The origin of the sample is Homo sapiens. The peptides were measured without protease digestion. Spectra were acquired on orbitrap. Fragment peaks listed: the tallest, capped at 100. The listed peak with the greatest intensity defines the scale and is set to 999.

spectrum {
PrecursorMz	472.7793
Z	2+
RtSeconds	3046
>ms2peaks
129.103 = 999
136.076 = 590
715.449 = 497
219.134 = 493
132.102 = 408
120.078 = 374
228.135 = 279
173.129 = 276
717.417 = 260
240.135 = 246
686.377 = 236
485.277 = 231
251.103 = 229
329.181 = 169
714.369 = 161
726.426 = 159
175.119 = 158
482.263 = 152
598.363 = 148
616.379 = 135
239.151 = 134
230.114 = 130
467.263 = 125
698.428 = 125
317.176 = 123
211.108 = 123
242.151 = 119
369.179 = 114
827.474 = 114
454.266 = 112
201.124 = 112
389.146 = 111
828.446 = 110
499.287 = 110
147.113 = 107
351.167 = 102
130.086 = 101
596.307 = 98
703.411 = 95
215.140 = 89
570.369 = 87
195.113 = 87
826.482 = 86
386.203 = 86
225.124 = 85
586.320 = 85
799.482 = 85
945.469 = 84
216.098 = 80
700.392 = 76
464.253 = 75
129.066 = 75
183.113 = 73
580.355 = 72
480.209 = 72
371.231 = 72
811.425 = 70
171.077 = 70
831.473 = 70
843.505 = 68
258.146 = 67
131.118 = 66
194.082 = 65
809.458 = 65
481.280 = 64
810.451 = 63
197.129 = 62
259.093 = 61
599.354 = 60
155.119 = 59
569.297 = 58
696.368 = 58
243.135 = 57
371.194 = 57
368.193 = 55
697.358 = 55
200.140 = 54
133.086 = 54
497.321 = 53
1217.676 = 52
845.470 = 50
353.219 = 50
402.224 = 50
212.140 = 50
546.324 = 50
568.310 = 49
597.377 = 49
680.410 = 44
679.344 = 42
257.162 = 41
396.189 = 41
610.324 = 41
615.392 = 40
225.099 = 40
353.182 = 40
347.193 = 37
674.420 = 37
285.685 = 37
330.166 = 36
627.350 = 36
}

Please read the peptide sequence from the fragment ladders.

The 2+ precursor at m/z 472.7793 corresponds to a neutral mass of 943.544 Da.

y ladder from the C-terminus, baseline water + proton = 19.018:
y2 219.134: +200.116 = a mass that would fit L/I + S, or T + V
y3 347.193: +128.059 = Q
y5 616.379: +269.186 = a mass that would fit L/I + R
y6 715.449: +99.070 = V
y7 843.505: +128.056 = Q
Between the last y ion and the whole peptide (MH+): 101.05 = T

b-ion series, N-terminus onward, starting at 1.007 (a proton):
b2 230.114: +229.107 = a mass that would fit Q + T
b3 329.181: +99.067 = V
b4 485.277: +156.096 = R
b5 598.363: +113.086 = L/I
b6 726.426: +128.063 = Q
b7 827.474: +101.048 = T
Subtract the last b ion from the whole peptide (MH+, less water): 99.07 = V

TQVRIQTV, calculated mass 943.545 Da, is the peptide that was matched. Caveat: nothing in these steps tells L from I.

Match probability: 0.99
Identified fragments: 715.449 is y6 | 219.134 is y2 | 485.277 is b4 | 329.181 is b3 | 726.426 is b6 | 598.363 is b5 | 616.379 is y5 | 230.114 is b2 | 698.428 is y6-NH3 | 827.474 is b7 | 201.124 is y2-H2O | 570.369 is a5 | 826.482 is y7-NH3 | 799.482 is a7 | 580.355 is b5-H2O | 843.505 is y7 | 809.458 is b7-H2O | 810.451 is b7-NH3 | 599.354 is y5-NH3 | 497.321 is int QVRI | 347.193 is y3 | 330.166 is y3-NH3